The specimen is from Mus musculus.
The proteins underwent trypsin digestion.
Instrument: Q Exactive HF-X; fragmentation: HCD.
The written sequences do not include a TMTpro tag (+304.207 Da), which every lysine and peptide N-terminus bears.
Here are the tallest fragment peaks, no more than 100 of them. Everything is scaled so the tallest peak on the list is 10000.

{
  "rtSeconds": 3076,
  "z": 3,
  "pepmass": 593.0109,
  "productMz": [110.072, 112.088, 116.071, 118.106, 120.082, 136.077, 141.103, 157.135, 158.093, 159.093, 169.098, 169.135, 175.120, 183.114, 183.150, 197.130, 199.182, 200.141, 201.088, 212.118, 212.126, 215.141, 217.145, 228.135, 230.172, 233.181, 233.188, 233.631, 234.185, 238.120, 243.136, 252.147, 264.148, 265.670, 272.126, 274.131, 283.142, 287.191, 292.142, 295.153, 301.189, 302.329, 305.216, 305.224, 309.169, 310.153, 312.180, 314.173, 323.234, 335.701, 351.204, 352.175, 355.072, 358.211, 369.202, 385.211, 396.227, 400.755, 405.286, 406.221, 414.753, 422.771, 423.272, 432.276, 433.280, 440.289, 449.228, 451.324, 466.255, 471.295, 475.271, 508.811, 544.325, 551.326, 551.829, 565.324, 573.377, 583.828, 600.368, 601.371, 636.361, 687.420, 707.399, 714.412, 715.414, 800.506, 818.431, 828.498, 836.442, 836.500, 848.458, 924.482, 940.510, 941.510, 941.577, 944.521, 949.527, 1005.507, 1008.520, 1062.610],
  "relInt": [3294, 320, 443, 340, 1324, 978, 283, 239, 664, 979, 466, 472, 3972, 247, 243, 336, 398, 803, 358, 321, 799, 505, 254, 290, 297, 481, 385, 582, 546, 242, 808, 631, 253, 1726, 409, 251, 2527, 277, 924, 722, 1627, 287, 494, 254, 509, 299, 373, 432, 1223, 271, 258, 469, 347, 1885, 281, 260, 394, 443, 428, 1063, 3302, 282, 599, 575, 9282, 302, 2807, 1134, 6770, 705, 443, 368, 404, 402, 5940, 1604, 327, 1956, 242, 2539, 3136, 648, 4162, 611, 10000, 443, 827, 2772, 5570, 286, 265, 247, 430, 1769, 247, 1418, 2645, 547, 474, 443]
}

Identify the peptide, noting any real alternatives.
QPANILEAAVPGHR
P(correct): 99%

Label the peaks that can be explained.
110.072 Imm-H, 112.088 Imm-R-NH3, 141.103 int. PA-CO, 158.093 y1-NH3, 169.098 int. PA, 169.135 int. VP-CO, 175.120 y1, 197.130 int. VP, 200.141 int. NI-CO, 201.088 int. EA, 215.141 int. LE-CO, 228.135 int. NI, 233.631 y4++, 243.136 int. LE, 272.126 int. EAA, 283.142 int. PAN, 292.142 int. PGH, 295.153 y2-NH3, 305.216 intact tag, 312.180 y2, 314.173 int. LEA, 352.175 y3-NH3, 369.202 y3, 385.211 int. LEAA, 396.227 int. PANI, 433.280 b1, 449.228 y4-NH3, 466.255 y4, 475.271 y9++, 565.324 y5, 573.377 a3, 601.371 b3, 636.361 y6, 707.399 y7, 715.414 b4, 818.431 y8-H2O, 828.498 b5, 836.442 y8, 941.577 b6, 949.527 y9, 1062.610 y10

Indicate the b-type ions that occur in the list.
b1, b3, b4, b5 and b6.

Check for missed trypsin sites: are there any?
The peptide contains none.

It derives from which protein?
Sodium- and chloride-dependent glycine transporter 2 (Slc6a5, Q761V0), residues 12 to 25 (shared; other genes: 1).